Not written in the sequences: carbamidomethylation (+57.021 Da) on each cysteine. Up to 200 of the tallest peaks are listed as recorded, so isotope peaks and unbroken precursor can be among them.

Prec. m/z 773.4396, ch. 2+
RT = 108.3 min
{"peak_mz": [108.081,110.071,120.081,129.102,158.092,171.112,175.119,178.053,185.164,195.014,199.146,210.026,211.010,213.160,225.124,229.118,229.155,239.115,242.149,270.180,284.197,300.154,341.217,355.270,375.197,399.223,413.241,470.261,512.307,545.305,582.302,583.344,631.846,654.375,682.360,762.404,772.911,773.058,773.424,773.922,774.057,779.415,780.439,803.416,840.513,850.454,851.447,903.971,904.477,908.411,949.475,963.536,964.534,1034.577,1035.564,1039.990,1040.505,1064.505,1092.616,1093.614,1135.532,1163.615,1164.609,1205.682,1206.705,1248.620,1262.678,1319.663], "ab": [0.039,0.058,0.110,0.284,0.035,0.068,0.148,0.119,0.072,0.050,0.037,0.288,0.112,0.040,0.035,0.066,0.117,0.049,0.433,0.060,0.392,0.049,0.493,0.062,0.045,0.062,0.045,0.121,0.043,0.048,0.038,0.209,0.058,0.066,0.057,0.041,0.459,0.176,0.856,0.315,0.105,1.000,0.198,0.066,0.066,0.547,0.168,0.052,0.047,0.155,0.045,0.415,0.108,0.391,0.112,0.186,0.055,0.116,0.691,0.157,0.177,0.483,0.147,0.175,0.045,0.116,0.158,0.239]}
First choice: IGLVEALAPHGLAER
Estimated confidence: 0.99
Cleavages seen: 11 of 14; From protein: Aromatic-amino-acid aminotransferase (phhC, P43336); Species: Pseudomonas aeruginosa; Observed mass: 1544.865 Da; Stretches of unproven order: I1-G2, G11-L12, A13-E14
Assignments:
y7: 779.415
y8: 850.454
y11: 1163.615
int GLA: 242.149
y9: 963.536
b3: 284.197
y10: 1034.577
b6: 583.344
y12: 1262.678
y1: 175.119
y11 iso1: 1164.609
y9 iso1: 964.534
int LV-CO: 185.164
b2: 171.112
int VE: 229.118
int GLVE: 399.223
int GLV: 270.180
y12++: 631.846
immonium H: 110.071
y6: 682.360
int VEA: 300.154
y5: 545.305
int LVEA: 413.241
y3: 375.197
b5: 512.307
int LV: 213.160
y1-NH3: 158.092

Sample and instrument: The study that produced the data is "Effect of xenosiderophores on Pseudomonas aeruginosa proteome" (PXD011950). The specimen is from Pseudomonas aeruginosa PAO1. Proteolysis: trypsin. The peptides were measured on Q Exactive.